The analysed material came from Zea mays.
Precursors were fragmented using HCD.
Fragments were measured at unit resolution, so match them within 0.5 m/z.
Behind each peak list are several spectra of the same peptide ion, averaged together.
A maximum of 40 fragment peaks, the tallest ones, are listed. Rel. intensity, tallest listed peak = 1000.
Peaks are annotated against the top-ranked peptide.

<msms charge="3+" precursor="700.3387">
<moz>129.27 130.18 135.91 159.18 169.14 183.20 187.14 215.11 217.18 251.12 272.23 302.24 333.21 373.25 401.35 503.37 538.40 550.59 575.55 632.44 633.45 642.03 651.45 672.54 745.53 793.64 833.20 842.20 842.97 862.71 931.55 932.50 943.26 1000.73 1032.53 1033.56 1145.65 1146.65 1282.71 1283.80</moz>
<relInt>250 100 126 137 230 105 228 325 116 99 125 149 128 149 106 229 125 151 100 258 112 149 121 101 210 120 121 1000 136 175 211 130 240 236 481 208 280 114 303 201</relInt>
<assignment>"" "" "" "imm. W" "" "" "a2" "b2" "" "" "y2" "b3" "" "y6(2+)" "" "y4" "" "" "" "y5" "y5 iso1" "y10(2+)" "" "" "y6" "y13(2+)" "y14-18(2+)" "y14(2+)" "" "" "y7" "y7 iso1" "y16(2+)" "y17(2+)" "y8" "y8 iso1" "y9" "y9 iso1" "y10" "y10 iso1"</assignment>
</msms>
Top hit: VDSDPFGVHLTWLEAC(cam)PR 99%
PTMs: carbamidomethylation on C16; Calculated monoisotopic mass: 2097.9942 Da; Explained intensity: 72%; Order not fixed by the main ion series: F6-V8, A15-C16, P17-R18